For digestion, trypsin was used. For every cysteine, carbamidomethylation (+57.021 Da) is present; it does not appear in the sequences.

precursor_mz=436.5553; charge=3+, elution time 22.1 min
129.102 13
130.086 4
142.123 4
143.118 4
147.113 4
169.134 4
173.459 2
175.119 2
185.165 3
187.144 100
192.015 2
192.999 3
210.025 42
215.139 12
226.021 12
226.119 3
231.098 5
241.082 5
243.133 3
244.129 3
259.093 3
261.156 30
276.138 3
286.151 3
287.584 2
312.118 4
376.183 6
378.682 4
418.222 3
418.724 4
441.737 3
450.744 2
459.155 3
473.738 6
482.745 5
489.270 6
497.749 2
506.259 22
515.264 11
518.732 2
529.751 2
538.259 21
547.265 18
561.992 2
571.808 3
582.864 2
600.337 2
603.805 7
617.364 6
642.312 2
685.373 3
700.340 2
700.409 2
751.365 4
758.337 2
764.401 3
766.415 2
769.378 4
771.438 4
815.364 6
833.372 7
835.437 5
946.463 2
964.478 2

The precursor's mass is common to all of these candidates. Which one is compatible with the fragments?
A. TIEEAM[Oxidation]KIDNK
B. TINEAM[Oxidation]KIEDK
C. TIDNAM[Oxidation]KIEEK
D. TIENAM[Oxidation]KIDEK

Candidate A. b and y ions with a match: 13 for A, 4 for B, 4 for C and 6 for D.

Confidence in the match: 99%
Peak labels: [(129.10, "y1-H2O"), (130.09, "y1-NH3"), (147.11, "y1"), (187.14, "a2"), (215.14, "b2"), (231.10, "internal EE-CO"), (241.08, "internal EE-H2O"), (243.13, "internal IE"), (244.13, "y2-NH3"), (259.09, "internal EE"), (261.16, "y2"), (276.14, "internal M[Oxidation]K"), (376.18, "y3"), (418.22, "y7^2"), (418.72, "y7^2 iso1"), (450.74, "y8-CH4SO^2"), (473.74, "y8-H2O^2"), (482.75, "y8^2"), (489.27, "y4"), (515.26, "y9-CH4SO^2"), (538.26, "y9-H2O^2"), (547.27, "y9^2"), (571.81, "y10-CH4SO^2"), (600.34, "y5-NH3"), (603.81, "y10^2"), (617.36, "y5"), (764.40, "y6"), (771.44, "y7-CH4SO"), (835.44, "y7"), (946.46, "y8-H2O"), (964.48, "y8")]